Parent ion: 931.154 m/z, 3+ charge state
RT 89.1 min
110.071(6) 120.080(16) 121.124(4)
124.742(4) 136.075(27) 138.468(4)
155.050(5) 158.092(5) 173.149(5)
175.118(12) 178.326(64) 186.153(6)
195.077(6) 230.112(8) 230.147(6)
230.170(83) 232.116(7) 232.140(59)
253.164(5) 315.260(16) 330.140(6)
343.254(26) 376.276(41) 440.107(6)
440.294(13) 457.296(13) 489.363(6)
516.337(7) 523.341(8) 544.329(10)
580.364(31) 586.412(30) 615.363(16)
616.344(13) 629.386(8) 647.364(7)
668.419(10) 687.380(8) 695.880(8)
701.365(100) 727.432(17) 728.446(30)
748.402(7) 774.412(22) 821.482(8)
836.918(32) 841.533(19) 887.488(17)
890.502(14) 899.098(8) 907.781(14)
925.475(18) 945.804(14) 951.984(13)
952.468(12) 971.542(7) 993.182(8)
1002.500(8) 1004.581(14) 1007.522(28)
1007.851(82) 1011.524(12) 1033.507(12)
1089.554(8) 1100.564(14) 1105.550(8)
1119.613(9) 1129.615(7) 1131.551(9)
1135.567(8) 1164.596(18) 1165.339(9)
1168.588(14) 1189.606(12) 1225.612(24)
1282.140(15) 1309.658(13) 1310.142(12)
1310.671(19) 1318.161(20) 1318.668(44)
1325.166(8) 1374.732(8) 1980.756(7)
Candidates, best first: {"[TMT6plex]-LNSAIIYDRDFSYNYFGFK[TMT6plex]": "very high"}
Chemical formula: C127[13C]8H193N27[15N]2O35
Calculated mass: 2790.4423 Da
Matched intensity: 31%
Protein: Ribonucleoside-diphosphate reductase large subunit (RRM1, P23921)
Protein positions: 131-149
Neutral mass: 2790.440 Da
What each peak is: 120.08 (immonium F), 136.08 (immonium Y), 230.17 (whole tag), 315.26 (a1), 343.25 (b1), 376.28 (y1), 457.30 (b2), 516.34 (a3), 523.34 (y2), 544.33 (b3), 580.36 (y3), 615.36 (b4), 695.88 (b10^2), 727.43 (y4), 728.45 (b5), 836.92 (y11^2), 841.53 (b6), 890.50 (y5), 925.48 (parent-NH3^3), 1119.61 (b8)

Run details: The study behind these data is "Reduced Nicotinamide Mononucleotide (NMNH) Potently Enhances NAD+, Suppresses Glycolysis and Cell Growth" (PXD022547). This one is from Homo sapiens. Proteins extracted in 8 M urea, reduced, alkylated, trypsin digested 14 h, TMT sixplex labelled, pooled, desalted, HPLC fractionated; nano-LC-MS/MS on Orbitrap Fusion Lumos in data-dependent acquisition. Sample conditions: material: cultured cells. Protease used: trypsin. Acquisition details: instrument Orbitrap Fusion Lumos, fragmentation HCD.